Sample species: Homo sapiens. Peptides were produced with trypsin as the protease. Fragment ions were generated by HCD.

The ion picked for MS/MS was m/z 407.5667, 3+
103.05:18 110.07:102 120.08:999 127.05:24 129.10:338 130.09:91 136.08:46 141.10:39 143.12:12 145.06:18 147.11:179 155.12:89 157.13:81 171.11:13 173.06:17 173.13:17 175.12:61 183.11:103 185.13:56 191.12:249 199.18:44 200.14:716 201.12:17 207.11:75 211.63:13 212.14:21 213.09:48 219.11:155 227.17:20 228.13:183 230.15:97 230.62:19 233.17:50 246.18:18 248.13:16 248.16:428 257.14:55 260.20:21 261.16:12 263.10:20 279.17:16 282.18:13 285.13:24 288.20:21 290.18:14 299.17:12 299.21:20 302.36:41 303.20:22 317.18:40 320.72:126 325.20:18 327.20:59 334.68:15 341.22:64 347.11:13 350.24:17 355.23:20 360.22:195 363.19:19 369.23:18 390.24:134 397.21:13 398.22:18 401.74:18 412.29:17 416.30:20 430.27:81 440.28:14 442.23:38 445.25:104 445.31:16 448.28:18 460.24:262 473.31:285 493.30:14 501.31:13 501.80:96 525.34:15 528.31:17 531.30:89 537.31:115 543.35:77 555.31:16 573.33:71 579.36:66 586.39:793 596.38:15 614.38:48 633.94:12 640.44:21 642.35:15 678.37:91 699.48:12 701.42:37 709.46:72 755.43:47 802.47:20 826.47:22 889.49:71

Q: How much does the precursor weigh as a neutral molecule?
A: Subtract 1.00728 from the m/z and multiply the result by 3: 1219.678 Da.

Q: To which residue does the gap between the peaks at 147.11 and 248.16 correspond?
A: gap=101.05; residue=threonine (T); residue mass=101.05

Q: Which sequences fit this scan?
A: {"FALSTKIPDTK": 0.99}

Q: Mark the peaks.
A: 120.08 = F immonium, 129.10 = y1-H2O, 130.09 = y1-NH3, 147.11 = y1, 191.12 = a2, 219.11 = b2, 230.15 = y2-H2O, 230.62 = y4 2+, 248.16 = y2, 299.17 = int. STK-H2O, 317.18 = int. STK, 363.19 = y3, 401.74 = y7 2+, 430.27 = int. LSTK, 442.23 = y4-H2O, 445.25 = y8 2+, 460.24 = y4, 501.80 = y9 2+, 528.31 = y10-H2O 2+, 537.31 = y10 2+, 555.31 = y5-H2O, 573.33 = y5, 701.42 = y6, 802.47 = y7, 889.49 = y8

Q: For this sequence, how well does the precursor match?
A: Theory gives m/z 407.5677; the error is then -2.4 ppm.

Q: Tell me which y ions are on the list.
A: y1, y2, y3, y4, y5, y6, y7, y8, y9 and y10.